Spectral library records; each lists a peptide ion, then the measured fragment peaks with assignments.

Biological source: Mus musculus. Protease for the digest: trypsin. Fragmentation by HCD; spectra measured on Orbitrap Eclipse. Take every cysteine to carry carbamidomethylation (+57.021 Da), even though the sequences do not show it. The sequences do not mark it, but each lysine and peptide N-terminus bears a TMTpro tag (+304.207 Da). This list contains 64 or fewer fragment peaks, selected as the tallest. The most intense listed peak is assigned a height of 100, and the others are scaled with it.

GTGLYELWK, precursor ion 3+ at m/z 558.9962
110.07 2
119.05 2
120.08 4
136.07 1
136.08 43 imm. Y
141.10 2
159.09 25 imm. W
170.06 2
181.60 2
181.60 11
215.14 3
230.17 5
233.18 2
265.12 3 int. YE-CO
272.18 2 int. LW-CO
293.11 11 int. YE
300.17 2 int. LW
302.15 2
305.21 7 tag ion
310.69 16 y(2)-NH3 2+
317.20 1
319.20 2 y(2) 2+
323.22 1
362.24 2 b(1)
388.29 3
398.73 1
418.30 2
449.25 1
450.32 2
451.32 81 y(1)
461.30 1
463.28 4 b(2)
476.28 1
491.32 1
506.33 2
519.30 1
520.31 30 b(3)
582.36 4
605.39 19 a(4)
612.83 2
620.37 1 y(2)-NH3
632.39 4
633.39 100 b(4)
636.40 3
637.40 75 y(2)
693.01 2
744.39 2
750.48 15 y(3)
757.91 1
759.92 2
768.46 5 a(5)
795.45 2
796.45 38 b(5)
815.42 1
844.91 2
861.52 2 y(4)-H2O
879.52 5 y(4)
897.50 7 a(6)
907.49 1 b(6)-H2O
924.49 3
925.49 69 b(6)
925.55 1
1010.58 3 a(7)
1038.58 13 b(7)
Match probability: 99%

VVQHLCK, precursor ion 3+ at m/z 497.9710
110.07 53 imm. H
181.60 2
221.10 2
223.16 4 int. HL-CO
230.17 5
233.18 2
249.10 3
251.15 4 int. HL
252.18 1
305.21 11 tag ion
306.18 3 y(2) 2+
316.21 2
362.23 4
362.74 3
365.19 2 int. VQH
370.74 6
376.23 3 b(4)-NH3 2+
376.29 9 a(1)
384.74 23 b(4) 2+
388.29 4
404.28 32 b(1)
427.28 2
431.25 8 y(4) 2+
441.28 4 b(5) 2+
451.21 1
451.32 21 y(1)
475.36 2 a(2)
480.25 3
486.27 2
486.77 2 y(5)-NH3 2+
503.35 44 b(2)
520.38 8
521.30 2 b(6) 2+
530.30 2
544.81 3 y(6) 2+
594.35 2
603.42 10 a(3)
610.35 2
611.35 70 y(2)
630.41 2
631.41 100 b(3)
660.38 1
665.88 4
666.38 8
667.89 5
668.39 5
668.89 7
724.43 33 y(3)
740.47 6 a(4)
751.44 1 b(4)-NH3
768.47 11 b(4)
861.49 10 y(4)
881.55 2 b(5)
972.53 2 y(5)-NH3
989.55 2 y(5)
1088.62 2 y(6)
1169.62 2
1171.62 4
1173.63 2
1175.64 2
1177.64 4
1179.65 4
1181.66 5
1183.66 2
Match probability: 99%

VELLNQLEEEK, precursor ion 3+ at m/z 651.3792
181.60 7
197.13 4
209.06 3
214.15 3
215.14 3 int. EL-CO
226.08 7
228.13 6 int. LN
230.17 8
233.18 4
241.08 6 int. EE-H2O
243.11 15 int. NQ
243.13 5 int. EL
259.09 3 int. EE
305.21 10 tag ion
311.17 3
323.71 3
339.17 5
356.19 4 int. LNQ
376.29 4 a(1)
380.25 8
388.29 5
404.28 16 b(1)
418.30 3
437.27 4
451.32 47 y(1)
501.30 15
517.37 3
533.33 48 b(2)
549.33 3
562.35 6 y(2)-H2O
565.37 4
580.36 34 y(2)
618.41 6 a(3)
628.40 5 b(3)-H2O
630.45 5
631.45 6
645.41 3
646.41 100 b(3)
691.39 9 y(3)-H2O
709.40 33 y(3)
731.50 3 a(4)
741.48 3 b(4)-H2O
744.54 3
759.49 63 b(4)
802.43 3
820.44 10 y(4)-H2O
838.45 38 y(4)
873.54 22 b(5)
890.56 3
891.56 3
896.47 11
898.47 6
898.97 10
951.53 10 y(5)
984.57 5 b(6)-NH3
1001.59 14 b(6)
1035.49 3
1059.64 2
1630.79 4
1632.79 7
1638.81 4
1640.82 5
1642.82 6
1644.82 4
Match probability: 99%

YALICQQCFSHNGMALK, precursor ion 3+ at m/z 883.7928
110.07 33 imm. H
178.06 5
181.60 17
207.09 5 int. SH-H2O
225.10 9 int. SH
230.17 20
233.18 6
252.11 6 int. HN
257.12 5 int. QQ
273.13 7
289.10 20 int. CQ
300.12 6
305.21 20 tag ion
383.25 6
400.13 7
400.15 5
417.16 12 int. CQQ
429.16 12
440.28 15 a(1)
451.32 67 y(1)
468.28 48 b(1)
537.81 8 y(7) 2+
539.32 55 b(2)
548.37 28
564.40 34 y(2)
624.40 11 a(3)
635.44 42 y(3)
652.40 100 b(3)
671.34 5
695.44 11
737.49 8 a(4)
765.48 89 b(4)
823.50 47 y(5)
834.51 5
843.42 7
851.99 14
878.45 8
897.52 6 a(5)
907.52 28
914.44 12
920.52 6 y(6)-NH3
925.52 30 b(5)
937.55 39 y(6)
942.45 8 b(13) 2+
942.54 5
942.95 17 y(13) 2+
1008.47 7
1038.56 5
1043.99 8
1053.57 20 b(6)
1074.61 17 y(7)
1155.59 7
1161.64 13 y(8)
1181.63 17 b(7)
1239.11 6
1245.12 8
1247.12 8
1247.63 14
1308.71 6 y(9)
1341.66 7 b(8)
1468.74 6 y(10)
1489.74 6
1575.76 10 b(10)
1885.89 6
Match probability: 99%

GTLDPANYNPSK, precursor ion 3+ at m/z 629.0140
136.08 25 imm. Y
141.10 6 int. PA-CO
169.10 6 int. PA
181.60 3
185.09 3 int. PS
230.17 8
233.09 3
233.18 4
250.12 4 int. NY-CO
261.09 2
265.08 3
276.16 5
278.11 4 int. NY
283.14 14 int. PAN
284.12 5 int. DPA
305.21 8 tag ion
318.21 10 y(3) 2+
358.20 7
361.22 3
362.24 4 b(1)
376.29 3
388.29 6
394.73 5
404.28 11
411.24 6
446.20 3 int. PANY
451.32 25 y(1)
463.28 12 b(2)
487.32 3
520.34 3 y(2)-H2O
538.35 36 y(2)
543.22 2
548.34 4
548.37 3 a(3)
551.32 16
562.32 5
576.37 11 b(3)
600.40 2
617.39 3 y(3)-H2O
635.37 3
635.41 50 y(3)
653.38 17
657.43 3
664.40 10
673.38 3 b(4)-H2O
691.40 100 b(4)
694.34 3
721.42 7
724.42 9
725.38 3
749.45 6 y(4)
760.42 3
786.47 4
821.47 14
831.49 3 a(6)
850.47 6
859.49 12 b(6)
910.46 7
973.53 9 b(7)
1001.56 4
1065.56 5
1097.60 3 y(7)
1101.61 2
1102.62 3
Match probability: 99%

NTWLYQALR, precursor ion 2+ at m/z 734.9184
110.07 31
120.08 7
136.08 18 imm. Y
158.09 5 y(1)-NH3
175.12 25 y(1)
181.60 21
181.61 11
230.17 21
233.18 8
241.08 6
266.13 5
292.13 5
305.21 22 tag ion
363.17 5
376.25 5
388.29 9
410.24 6
419.26 6 b(1)
451.32 31
452.28 16
465.25 9
485.21 6
520.30 6 b(2)
552.28 8
565.36 40
567.59 5
577.25 6
599.93 7
600.26 9
604.36 6
606.27 6
609.30 9
650.36 7 y(5)
664.43 10
678.39 6 a(3)
694.41 13
706.38 12 b(3)
763.44 5 y(6)
781.93 9
819.47 25 b(4)
845.46 7
865.48 10
899.39 9
908.90 5
949.52 11 y(7)
982.53 12 b(5)
1009.43 28
1050.57 14 y(8)
1108.50 5
1109.51 7
1147.59 6
1164.61 7
1181.62 9 b(7)
1236.65 6
1239.66 12
1290.66 11
1293.67 6
1295.68 13
1307.68 54
1308.69 100
1311.70 54
1312.70 65
1313.70 84
1337.69 5
Match probability: 99%